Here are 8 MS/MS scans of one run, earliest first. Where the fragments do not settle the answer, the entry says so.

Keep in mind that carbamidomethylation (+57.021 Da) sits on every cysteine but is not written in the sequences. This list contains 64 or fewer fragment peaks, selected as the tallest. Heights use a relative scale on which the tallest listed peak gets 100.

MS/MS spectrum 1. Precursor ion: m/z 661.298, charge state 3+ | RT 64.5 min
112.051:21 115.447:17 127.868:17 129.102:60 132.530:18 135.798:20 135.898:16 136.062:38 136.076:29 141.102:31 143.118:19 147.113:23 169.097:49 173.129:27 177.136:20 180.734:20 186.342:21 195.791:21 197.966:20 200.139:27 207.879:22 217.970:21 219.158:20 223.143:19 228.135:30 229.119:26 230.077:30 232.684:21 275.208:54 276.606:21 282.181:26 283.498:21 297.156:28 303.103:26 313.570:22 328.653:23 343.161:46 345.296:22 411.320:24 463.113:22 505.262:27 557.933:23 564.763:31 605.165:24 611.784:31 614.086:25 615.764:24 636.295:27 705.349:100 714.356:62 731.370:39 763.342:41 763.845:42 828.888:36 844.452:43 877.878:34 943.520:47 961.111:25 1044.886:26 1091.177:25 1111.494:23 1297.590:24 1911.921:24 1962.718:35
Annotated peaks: y1-H2O 129.102, y1 147.113, a3 200.139, b3 228.135, y2 275.208, internal-PAI 282.181, b4 343.161, y4 505.262, y13-H3PO4++ 714.356, y13++ 763.342, y13++ 13C 763.845, y15-H3PO4++ 828.888, y15++ 877.878
Proposed peptide: GGIDNPAITS[+79.9663]DQEVDDKK (uncertain); or GGIDNPAIT[+79.9663]SDQEVDDKK (uncertain)

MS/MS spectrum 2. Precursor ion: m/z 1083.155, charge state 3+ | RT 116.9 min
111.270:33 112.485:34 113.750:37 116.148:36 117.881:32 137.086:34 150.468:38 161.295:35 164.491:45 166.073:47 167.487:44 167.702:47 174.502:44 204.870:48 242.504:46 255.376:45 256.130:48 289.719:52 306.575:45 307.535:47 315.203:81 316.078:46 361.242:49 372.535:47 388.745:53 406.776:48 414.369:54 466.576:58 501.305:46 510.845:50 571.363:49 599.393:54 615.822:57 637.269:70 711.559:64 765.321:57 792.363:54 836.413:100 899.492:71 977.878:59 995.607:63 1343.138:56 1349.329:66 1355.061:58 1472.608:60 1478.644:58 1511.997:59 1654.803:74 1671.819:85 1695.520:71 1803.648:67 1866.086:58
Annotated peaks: y3 315.203, y17++ 836.413, y9 899.492, b14-H3PO4 1478.644, y17-NH3 1654.803, y17 1671.819
Proposed peptide: T[+79.9663]PSS[+79.9663]PSKSPASFEIPASTTEADGDGLNKPAK (outside chance); or T[+79.9663]PSSPSKS[+79.9663]PASFEIPASTTEADGDGLNKPAK (outside chance); or TPSS[+79.9663]PSKS[+79.9663]PASFEIPASTTEADGDGLNKPAK (outside chance)

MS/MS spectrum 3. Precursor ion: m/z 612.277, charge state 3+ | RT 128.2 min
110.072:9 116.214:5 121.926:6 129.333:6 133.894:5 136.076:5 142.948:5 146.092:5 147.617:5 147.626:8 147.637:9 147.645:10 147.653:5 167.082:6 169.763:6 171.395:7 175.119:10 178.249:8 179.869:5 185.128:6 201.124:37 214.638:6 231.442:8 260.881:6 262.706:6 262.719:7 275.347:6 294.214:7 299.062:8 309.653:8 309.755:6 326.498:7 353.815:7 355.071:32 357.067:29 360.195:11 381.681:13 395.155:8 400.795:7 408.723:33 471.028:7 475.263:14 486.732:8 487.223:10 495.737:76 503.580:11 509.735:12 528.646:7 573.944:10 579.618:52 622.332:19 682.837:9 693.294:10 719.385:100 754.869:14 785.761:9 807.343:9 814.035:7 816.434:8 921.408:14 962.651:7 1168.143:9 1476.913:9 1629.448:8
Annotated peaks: immonium H 110.072, y1 175.119, a2 201.124, y6++ 360.195, y7++ 408.723, y4 475.263, b10-H3PO4++ 509.735, p-H3PO4+++ 579.618, y5 622.332, y12-H3PO4++ 682.837, y6 719.385, y14-H3PO4++ 754.869, y7 816.434, b9-H3PO4 921.408
Proposed peptide: DLGSHDNLS[+79.9663]PPFVNSR (probable)
Modified residues: phosphorylation on S9
Matched intensity: 42%
Backbone bonds with an ion: 5 of 15

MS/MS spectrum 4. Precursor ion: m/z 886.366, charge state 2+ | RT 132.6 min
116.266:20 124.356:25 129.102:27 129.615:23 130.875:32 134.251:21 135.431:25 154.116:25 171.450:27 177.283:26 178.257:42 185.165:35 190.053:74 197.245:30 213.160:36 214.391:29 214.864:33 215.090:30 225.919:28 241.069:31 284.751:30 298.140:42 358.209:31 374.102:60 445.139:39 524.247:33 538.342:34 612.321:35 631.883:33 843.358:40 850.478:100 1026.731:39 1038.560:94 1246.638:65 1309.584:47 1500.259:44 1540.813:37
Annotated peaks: y1-H2O 129.102, b1 190.053, y3 358.209, b3-H2O 374.102, b4-H2O 445.139, y11 1309.584
Proposed peptide: [+42.0106]-M[+15.9949]DSASQDINLNS[+79.9663]PNK (uncertain)

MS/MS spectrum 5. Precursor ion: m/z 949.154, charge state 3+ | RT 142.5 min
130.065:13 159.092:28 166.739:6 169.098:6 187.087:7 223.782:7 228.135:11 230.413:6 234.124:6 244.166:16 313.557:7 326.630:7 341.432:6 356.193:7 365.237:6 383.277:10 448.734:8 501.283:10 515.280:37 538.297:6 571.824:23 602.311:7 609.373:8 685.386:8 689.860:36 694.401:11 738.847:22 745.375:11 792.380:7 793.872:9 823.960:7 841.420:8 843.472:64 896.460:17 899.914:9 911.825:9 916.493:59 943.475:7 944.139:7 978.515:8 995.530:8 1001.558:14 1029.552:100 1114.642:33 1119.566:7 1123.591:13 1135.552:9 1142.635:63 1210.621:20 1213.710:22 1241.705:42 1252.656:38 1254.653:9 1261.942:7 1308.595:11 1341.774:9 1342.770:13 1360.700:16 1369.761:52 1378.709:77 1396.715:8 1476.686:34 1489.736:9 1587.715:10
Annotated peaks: immonium W 159.092, internal-PA 169.098, internal-VQ 228.135, y2 244.166, b3 383.277, y9-H3PO4++ 448.734, b8++ 515.280, y6-H3PO4 538.297, b9++ 571.824, b5 609.373, b11++ 685.386, y15-H3PO4++ 689.860, y7-H3PO4 694.401, y15++ 738.847, y7 792.380, y16-H2O++ 793.872, b7 843.472, y9-H3PO4 896.460, p-H3PO4+++ 916.493, p-NH3+++ 943.475, y10-H3PO4 995.530, a8 1001.558, b8 1029.552, a9 1114.642, y12-H3PO4 1123.591, b9 1142.635, y13-H3PO4 1210.621, a10 1213.710, b10 1241.705, b24-H3PO4++ 1252.656, y13 1308.595, a11 1341.774, a11 13C 1342.770, b11 1369.761, y15-H3PO4 1378.709, y15 1476.686, y16-NH3 1587.715
Proposed peptide: LIRPEYAWIVQPASGAVSDRPGAS[+79.9663]PK (secure)
Modified residues: phosphorylation on S24
Matched intensity: 81%
Backbone bonds with an ion: 10 of 25
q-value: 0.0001

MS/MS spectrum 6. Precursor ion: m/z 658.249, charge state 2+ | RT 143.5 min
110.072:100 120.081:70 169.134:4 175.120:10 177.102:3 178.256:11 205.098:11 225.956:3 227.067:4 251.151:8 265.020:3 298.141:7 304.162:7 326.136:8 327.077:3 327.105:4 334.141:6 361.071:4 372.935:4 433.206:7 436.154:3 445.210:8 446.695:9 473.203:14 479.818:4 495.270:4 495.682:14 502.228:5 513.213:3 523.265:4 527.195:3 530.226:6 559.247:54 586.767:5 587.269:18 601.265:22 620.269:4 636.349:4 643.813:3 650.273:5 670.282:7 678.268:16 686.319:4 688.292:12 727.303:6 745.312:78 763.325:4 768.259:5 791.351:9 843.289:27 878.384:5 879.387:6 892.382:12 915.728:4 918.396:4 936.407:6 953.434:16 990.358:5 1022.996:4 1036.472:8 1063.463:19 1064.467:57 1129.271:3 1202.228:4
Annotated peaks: immonium F 120.081, y1 175.120, internal-FG-CO 177.102, internal-FG 205.098, b2 227.067, a3 298.141, y2 304.162, b3 326.136, internal-FGE 334.141, y3 433.206, a4 445.210, y8-H3PO4++ 446.695, b4 473.203, y8++ 495.682, y4-H3PO4 502.228, b5 530.226, y5-H3PO4 559.247, y6-H3PO4 688.292, y7-H3PO4 745.312, y6-H2O 768.259, y7 843.289, y8-H3PO4 892.382, y8 990.358
Proposed peptide: [-17.0265]-QDVFGEGS[+79.9663]EER (secure)
Modified residues: cyclisation to pyroglutamate on the N-terminus and phosphorylation on S8
Matched intensity: 48%
Backbone bonds with an ion: 7 of 10
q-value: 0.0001

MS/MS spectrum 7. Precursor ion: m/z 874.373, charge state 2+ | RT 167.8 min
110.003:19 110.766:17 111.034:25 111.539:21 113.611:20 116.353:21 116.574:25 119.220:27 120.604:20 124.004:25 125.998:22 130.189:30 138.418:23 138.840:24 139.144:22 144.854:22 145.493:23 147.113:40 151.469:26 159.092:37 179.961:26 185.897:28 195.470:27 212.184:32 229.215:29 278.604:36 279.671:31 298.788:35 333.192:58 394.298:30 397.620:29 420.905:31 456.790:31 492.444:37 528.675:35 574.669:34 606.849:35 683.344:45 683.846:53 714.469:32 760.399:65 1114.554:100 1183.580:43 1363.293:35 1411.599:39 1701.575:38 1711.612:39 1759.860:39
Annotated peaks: y1 147.113, immonium W 159.092, y2 333.192, y6 760.399, y9 1114.554, y10-H3PO4 1183.580
Proposed peptide: VS[+79.9663]SLS[+79.9663]PEQEQGLWK (favoured); or VSS[+79.9663]LS[+79.9663]PEQEQGLWK (outside chance)

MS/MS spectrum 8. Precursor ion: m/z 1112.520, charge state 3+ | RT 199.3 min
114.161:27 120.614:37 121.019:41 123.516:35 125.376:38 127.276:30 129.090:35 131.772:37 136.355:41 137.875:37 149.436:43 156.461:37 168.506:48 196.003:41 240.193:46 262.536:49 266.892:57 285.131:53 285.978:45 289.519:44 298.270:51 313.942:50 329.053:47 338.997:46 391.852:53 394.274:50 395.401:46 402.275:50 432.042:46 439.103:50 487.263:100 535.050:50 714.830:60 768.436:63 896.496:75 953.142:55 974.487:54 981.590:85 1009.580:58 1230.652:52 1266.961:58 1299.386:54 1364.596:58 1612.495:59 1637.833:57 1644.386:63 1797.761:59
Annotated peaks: y5 487.263, b8 768.436, b9 896.496, a10 981.590, b10 1009.580, y17 1797.761
Proposed peptide: RVALGDGVQLPPGDYSTTPGGTLFS[+79.9663]TT[+79.9663]PGGTR (outside chance); or RVALGDGVQLPPGDYSTT[+79.9663]PGGTLFS[+79.9663]TTPGGTR (outside chance); or RVALGDGVQLPPGDYS[+79.9663]TTPGGTLFS[+79.9663]TTPGGTR (outside chance); or RVALGDGVQLPPGDY[+79.9663]STTPGGTLFS[+79.9663]TTPGGTR (outside chance)

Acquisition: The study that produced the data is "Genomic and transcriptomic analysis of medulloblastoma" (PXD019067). Taxonomy: Mus musculus. The proteins were cleaved with trypsin. The instrument in this experiment was LTQ Orbitrap Elite.